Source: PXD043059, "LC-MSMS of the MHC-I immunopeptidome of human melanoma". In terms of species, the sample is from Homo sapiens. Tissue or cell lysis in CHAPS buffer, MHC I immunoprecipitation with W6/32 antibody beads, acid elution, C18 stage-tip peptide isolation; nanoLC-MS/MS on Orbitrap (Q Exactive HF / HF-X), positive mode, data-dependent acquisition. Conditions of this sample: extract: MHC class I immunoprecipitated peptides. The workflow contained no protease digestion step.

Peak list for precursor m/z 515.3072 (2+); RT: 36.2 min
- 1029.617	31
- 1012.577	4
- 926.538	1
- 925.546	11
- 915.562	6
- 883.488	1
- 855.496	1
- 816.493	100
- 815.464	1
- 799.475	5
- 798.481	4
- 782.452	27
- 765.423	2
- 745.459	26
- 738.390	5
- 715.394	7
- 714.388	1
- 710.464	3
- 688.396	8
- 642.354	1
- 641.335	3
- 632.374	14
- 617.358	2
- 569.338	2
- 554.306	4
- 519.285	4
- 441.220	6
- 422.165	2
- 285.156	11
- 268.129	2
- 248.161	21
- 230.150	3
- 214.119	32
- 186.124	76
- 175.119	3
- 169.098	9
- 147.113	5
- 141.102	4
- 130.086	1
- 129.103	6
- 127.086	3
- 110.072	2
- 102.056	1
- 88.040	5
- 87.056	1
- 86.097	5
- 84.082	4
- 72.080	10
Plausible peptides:
- NVALIRDTK 99%
Chemical formula: C44H80N14O14
Calculated mass: 1028.5978 Da
Share of listed intensity explained: 76%
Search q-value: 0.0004
Protein match: Muscleblind-like protein 3 (MBNL3, Q9NUK0)
Taxon: Homo sapiens
Neutral mass: 1028.600 Da
Stretches of unproven order: R6-D7
Fragment annotation:
- 1029.617	31 <unknown>
- 1012.577	4 <unknown>
- 926.538	1 <unknown>
- 925.546	11 <unknown>
- 915.562	6 <y8+>
- 883.488	1 <unknown>
- 855.496	1 <unknown>
- 816.493	100 <y7+>
- 815.464	1 <unknown>
- 799.475	5 <y7-NH3+>
- 798.481	4 <y7-H2O+>
- 782.452	27 <b7+>
- 765.423	2 <b7-NH3+>
- 745.459	26 <y6+>
- 738.390	5 <unknown>
- 715.394	7 <unknown>
- 714.388	1 <unknown>
- 710.464	3 <unknown>
- 688.396	8 <unknown>
- 642.354	1 <unknown>
- 641.335	3 <unknown>
- 632.374	14 <y5+>
- 617.358	2 <unknown>
- 569.338	2 <unknown>
- 554.306	4 <unknown>
- 519.285	4 <y4+>
- 441.220	6 <unknown>
- 422.165	2 <unknown>
- 285.156	11 <b3+>
- 268.129	2 <b3-NH3+>
- 248.161	21 <y2+>
- 230.150	3 <y2-H2O+>
- 214.119	32 <b2+>
- 186.124	76 <a2+>
- 175.119	3 <unknown>
- 169.098	9 <unknown>
- 147.113	5 <y1+>
- 141.102	4 <unknown>
- 130.086	1 <y1-NH3+>
- 129.103	6 <y1-H2O+>
- 127.086	3 <unknown>
- 110.072	2 <unknown>
- 102.056	1 <unknown>
- 88.040	5 <imm. D>
- 87.056	1 <a1+>
- 86.097	5 <imm. L/I>
- 84.082	4 <imm. K-NH3>
- 72.080	10 <imm. V>